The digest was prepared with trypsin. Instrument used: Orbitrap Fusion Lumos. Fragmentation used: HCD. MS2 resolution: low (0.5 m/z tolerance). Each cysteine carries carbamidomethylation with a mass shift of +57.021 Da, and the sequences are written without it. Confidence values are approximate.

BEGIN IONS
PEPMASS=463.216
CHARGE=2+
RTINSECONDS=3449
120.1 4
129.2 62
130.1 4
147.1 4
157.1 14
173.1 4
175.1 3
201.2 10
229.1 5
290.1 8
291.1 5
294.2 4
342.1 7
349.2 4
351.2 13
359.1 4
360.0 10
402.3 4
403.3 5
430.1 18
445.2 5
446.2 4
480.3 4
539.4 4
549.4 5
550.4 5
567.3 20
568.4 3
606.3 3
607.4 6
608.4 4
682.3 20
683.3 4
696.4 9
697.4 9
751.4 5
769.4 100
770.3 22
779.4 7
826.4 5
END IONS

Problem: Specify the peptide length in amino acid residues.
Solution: The peptide has 8 residues.

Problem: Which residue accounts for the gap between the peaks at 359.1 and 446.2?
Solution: The interval measures 87.1 and matches serine (S), residue mass 87.0.

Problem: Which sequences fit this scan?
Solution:
- [+43.0058]-ISDSEGFK (90%)

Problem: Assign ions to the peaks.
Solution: y7 (769.4) | a1 (129.2) | y7 13C (770.3) | y6 (682.3) | y5 (567.3) | b1 (157.1) | y3 (351.2) | b7 (779.4) | y5-H2O (549.4) | b3 (359.1) | b4 (446.2) | y1 (147.1) | y2 (294.2) | imm(F) (120.1) | y6 13C (683.3) | y4 (480.3) | y5 13C (568.4)